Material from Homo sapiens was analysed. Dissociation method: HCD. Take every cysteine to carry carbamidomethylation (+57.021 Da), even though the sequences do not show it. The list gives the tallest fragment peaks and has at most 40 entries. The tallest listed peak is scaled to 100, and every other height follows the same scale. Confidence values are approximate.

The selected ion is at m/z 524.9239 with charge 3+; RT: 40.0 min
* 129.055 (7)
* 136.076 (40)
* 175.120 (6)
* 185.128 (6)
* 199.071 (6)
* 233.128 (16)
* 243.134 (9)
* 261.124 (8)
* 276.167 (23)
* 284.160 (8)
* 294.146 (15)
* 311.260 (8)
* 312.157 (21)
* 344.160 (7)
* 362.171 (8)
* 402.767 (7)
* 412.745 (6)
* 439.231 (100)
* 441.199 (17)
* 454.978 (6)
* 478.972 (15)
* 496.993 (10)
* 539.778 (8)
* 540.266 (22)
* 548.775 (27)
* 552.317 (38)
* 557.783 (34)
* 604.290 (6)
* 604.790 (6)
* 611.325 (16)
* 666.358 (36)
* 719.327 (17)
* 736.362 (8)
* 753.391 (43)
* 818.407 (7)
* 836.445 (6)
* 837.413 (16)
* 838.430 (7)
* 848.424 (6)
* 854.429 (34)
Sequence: ESIEPYTSNIYTR, 0.99
Modifications: none; Molecular formula: C69H105N17O25; Error: +2.0 ppm; Bond coverage: 8 of 12; Protein: Ribonucleoside-diphosphate reductase large subunit (RRM1, P23921); Protein positions: 615-627; Species: Homo sapiens; Neutral mass: 1571.750 Da; Order taken from the database: E1-E4, P5-Y6
Interpreted peaks: 439.23: y3; 753.39: y6; 136.08: Imm-Y; 552.32: y4; 666.36: y5; 557.78: y9^2; 548.78: y9-18^2; 276.17: y2; 312.16: b3-18; 441.20: b4-18; 719.33: b6; 837.41: y7-17; 233.13: int(PY-28); 243.13: int(IE); 261.12: int(PY); 362.17: int(PYT); 736.36: y6-17; 344.16: int(PYT-18); 199.07: b2-18; 175.12: y1